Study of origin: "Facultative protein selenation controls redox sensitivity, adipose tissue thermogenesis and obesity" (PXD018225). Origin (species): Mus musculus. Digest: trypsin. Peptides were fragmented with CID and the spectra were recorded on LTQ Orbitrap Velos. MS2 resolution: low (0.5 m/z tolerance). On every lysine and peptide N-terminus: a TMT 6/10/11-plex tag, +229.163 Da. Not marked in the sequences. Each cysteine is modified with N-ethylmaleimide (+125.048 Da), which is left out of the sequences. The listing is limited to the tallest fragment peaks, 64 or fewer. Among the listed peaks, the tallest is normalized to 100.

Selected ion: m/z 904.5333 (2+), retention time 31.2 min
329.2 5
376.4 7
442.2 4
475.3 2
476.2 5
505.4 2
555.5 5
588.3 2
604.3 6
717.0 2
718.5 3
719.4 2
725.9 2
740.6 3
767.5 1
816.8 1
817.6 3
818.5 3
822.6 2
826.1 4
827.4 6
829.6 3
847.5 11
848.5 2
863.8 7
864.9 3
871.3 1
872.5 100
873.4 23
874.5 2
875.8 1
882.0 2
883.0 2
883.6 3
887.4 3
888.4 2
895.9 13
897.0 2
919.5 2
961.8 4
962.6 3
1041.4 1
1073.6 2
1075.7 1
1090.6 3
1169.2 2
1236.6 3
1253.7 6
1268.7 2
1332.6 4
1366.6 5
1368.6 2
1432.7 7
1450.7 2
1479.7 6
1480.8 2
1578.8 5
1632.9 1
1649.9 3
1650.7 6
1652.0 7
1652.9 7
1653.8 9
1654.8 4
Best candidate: VLIYSRPNMEK (prob. 99%)
Modifications: only the fixed ones
Elemental formula: C76[13C]8H140N18[15N]2O21S
Calculated monoisotopic mass: 1807.0432 Da
Precursor mass error: +4.9 ppm
Explained intensity: 23%
Bonds covered: 7 of 10
Peak annotations: {"847.5": "y5", "376.4": "y1", "1432.7": "b10", "1253.7": "y8", "1479.7": "y10", "1366.6": "y9", "555.5": "b3", "329.2": "b1", "442.2": "b2", "961.8": "b6", "1236.6": "y8-NH3", "740.6": "y10^2", "1090.6": "y7", "962.6": "b6 iso1", "718.5": "b4", "1480.8": "y10 iso1", "848.5": "y5 iso1", "505.4": "y2"}